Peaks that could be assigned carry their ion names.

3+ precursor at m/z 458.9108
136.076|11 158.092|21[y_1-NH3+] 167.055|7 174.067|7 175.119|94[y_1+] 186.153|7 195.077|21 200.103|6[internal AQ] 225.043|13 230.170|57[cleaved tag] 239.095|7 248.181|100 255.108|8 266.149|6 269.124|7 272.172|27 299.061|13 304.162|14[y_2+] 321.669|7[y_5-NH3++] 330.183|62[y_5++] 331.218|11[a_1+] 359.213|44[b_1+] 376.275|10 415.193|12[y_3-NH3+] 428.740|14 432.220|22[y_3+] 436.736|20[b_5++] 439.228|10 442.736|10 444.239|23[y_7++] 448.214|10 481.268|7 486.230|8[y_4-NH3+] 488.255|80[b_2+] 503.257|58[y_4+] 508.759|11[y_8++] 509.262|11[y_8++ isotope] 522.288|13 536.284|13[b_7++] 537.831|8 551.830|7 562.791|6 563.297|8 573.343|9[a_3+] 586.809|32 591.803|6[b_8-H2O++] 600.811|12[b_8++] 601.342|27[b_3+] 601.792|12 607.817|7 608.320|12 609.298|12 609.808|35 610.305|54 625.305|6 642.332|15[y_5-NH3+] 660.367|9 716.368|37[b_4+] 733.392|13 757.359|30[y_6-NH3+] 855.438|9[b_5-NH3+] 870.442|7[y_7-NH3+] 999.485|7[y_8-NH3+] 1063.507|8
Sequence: [+229.1629]-EELDRAQER
Certainty: almost certain
Modified residues: a TMT 6/10/11-plex tag on the N-terminus; Formula: C53[13C]4H96N17[15N]O21; Calculated monoisotopic mass: 1373.7102 Da; Error: +0.3 ppm; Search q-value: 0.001

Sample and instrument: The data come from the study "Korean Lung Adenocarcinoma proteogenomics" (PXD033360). The sample was sourced from Homo sapiens. Conditions of this sample: material: lung tissue; clinical group: never-smoker lung adenocarcinoma without EGFR or ALK alteration; extract: tryptic peptides, high-pH reversed-phase fraction, global proteome; fraction: 21. Proteins were digested with trypsin. Peptides were fragmented with HCD and the spectra were recorded on Q Exactive.